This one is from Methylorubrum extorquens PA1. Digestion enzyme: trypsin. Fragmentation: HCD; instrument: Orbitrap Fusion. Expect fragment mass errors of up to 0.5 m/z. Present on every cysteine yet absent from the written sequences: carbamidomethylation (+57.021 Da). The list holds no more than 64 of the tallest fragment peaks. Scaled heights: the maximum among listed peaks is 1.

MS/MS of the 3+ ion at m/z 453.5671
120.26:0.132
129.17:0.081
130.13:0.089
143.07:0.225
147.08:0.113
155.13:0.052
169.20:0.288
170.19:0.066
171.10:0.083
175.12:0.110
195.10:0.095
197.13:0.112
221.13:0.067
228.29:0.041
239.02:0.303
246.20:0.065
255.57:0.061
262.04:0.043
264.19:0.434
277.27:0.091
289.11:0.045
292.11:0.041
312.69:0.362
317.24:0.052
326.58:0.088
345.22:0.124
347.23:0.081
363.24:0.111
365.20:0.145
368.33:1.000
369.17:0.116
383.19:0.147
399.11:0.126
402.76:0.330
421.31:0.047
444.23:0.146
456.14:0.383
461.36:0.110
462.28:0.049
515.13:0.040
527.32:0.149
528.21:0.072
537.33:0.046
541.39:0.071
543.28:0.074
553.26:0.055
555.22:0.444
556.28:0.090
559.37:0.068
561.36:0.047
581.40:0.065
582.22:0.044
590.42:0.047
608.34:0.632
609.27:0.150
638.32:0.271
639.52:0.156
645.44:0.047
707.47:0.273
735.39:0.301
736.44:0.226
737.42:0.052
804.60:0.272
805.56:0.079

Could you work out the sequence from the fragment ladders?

In neutral form, the 3+ precursor at m/z 453.5671 has a mass of 1357.679 Da.

y ladder, read from the C-terminal end, beginning with water plus a proton (19.018):
y1 147.08: +128.06 = K/Q
y2 246.20: +99.12 = V
y3 347.23: +101.03 = T
y4 461.36: +114.13 = N
y5 608.34: +146.98 = F
y6 707.47: +99.13 = V
Between the last y ion and the whole peptide (MH+): 651.22 = a stretch that the mass alone does not identify

With a proton (1.007) as the starting point, the b ladder from the N-terminus reads:
b2 239.02: +238.01 = a gap that fits H + T (order open)
b3 399.11: +160.09 = C(+57.02)
b4 456.14: +57.03 = G
b5 555.22: +99.08 = V

From b 555.22, y 707.47 and the neutral mass: 97.00 = P

Reading, N- to C-terminus: <238.01>CGVPVFNTV(K/Q) (unresolved stretches are given as masses).

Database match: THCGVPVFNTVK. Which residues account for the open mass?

- TH: calculated 238.107, observed 238.01
The whole peptide comes to 1357.681 Da, against 1357.679 measured.

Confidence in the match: very high, 99%
Matched peaks: y5 (608.34); b5 (555.22); b4 (456.14); y7 2+ (402.76); b2 (239.02); y6 (707.47); y5 isotope (609.27); y4-NH3 (444.23); b3 (399.11); y6-H2O 2+ (345.22); y1 (147.08); y4 (461.36); b5 isotope (556.28); b6 2+ (326.58); y3 (347.23); y1-H2O (129.17); b2-H2O (221.13); y2 (246.20)